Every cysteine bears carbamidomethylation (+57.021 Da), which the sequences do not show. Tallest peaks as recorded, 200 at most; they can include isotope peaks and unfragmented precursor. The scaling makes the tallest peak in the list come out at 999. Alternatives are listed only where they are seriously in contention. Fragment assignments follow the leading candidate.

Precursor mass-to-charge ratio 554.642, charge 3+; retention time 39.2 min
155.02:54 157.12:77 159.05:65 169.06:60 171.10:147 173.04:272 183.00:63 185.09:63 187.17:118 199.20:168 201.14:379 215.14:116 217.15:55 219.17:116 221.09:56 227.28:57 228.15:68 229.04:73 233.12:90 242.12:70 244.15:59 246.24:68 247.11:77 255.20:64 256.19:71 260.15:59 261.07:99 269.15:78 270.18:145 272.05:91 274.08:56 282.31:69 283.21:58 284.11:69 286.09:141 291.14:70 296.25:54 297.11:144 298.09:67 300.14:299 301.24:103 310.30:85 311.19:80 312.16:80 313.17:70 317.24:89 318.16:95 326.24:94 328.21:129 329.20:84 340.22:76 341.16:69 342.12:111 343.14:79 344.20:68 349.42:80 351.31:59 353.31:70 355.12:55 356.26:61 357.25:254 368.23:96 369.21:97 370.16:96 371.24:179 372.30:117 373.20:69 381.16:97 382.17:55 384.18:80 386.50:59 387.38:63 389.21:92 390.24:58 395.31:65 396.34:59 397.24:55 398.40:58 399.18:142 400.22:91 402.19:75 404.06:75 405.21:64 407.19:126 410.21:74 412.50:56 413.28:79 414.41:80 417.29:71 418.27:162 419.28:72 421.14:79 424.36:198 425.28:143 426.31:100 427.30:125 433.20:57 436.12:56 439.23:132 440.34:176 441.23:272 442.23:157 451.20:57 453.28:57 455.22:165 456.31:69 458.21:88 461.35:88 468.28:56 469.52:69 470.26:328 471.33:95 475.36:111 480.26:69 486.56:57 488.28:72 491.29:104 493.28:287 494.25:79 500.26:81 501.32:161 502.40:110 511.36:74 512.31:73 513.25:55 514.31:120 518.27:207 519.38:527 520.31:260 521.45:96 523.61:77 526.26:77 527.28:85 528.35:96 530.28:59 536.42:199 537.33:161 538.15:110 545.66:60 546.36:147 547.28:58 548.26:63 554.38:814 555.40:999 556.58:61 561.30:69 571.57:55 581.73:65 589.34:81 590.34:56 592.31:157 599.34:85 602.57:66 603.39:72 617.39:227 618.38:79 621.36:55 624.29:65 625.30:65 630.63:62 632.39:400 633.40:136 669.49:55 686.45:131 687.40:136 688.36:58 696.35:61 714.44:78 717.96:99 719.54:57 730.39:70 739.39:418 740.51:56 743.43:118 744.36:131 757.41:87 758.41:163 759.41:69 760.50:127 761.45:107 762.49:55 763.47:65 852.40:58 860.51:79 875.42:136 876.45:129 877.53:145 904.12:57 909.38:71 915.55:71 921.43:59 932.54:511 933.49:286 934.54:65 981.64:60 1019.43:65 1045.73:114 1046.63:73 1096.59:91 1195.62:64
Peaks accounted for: {"173.04": "a2", "201.14": "b2", "246.24": "y2", "300.14": "b3", "317.24": "y3", "399.18": "b4", "418.27": "y4", "470.26": "b5", "471.33": "b5 13C", "519.38": "y5", "599.34": "b6-H2O", "617.39": "b6", "618.38": "b6 13C", "632.39": "y6", "633.40": "y6 13C", "730.39": "b7", "758.41": "b15²⁺", "760.50": "y7", "875.42": "y8", "932.54": "y9", "933.49": "y9 13C"}
Candidates:
1. AEVVAFLGDQLTTAVK, probability 99%
PTMs: none | Elemental formula: C75H124N18O24 | Share of listed intensity explained: 20% | Backbone bonds with an ion: 14 of 15 | Neutral mass: 1660.904 Da

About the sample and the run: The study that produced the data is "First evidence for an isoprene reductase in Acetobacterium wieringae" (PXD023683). The peptides come from proteins digested with trypsin. Instrument: Orbitrap Fusion Lumos; fragmentation: HCD. The fragment scans are low resolution (about ±0.5 m/z).